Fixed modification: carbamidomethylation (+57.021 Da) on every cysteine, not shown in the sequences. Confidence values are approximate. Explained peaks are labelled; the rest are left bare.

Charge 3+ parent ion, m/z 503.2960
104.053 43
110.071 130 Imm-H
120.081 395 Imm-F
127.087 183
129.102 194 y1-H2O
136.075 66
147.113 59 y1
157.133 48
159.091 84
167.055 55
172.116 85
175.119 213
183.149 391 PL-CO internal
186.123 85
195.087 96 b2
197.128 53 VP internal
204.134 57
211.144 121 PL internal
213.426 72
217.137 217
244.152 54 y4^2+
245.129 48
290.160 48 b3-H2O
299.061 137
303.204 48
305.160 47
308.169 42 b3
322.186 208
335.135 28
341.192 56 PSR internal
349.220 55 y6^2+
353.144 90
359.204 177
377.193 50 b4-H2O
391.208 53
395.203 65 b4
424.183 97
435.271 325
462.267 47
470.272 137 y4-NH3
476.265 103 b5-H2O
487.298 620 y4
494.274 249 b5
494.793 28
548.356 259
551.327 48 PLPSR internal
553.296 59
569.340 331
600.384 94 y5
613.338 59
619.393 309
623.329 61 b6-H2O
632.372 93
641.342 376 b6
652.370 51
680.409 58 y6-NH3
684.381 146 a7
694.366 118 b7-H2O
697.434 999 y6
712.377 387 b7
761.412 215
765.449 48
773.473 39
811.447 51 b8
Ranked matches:
* HGLSVFAVPLPSRK - 99%
Modified residues: none
Molecular formula: C70H114N20O17
Theoretical neutral mass: 1506.8671 Da
Precursor error: -0.6 ppm
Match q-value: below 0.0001
Order taken from the database: H1-G2, P11-R13
Probably mixed in: QLLVYSVGK [z=2] - y2 (204.134) | y3 (303.204) | y5 (553.296) | y6 (652.370) | y7 (765.449)

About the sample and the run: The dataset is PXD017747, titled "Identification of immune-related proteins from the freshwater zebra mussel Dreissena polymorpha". Taxon: Dreissena polymorpha. The enzyme used for digestion was trypsin. Measured on Q Exactive HF.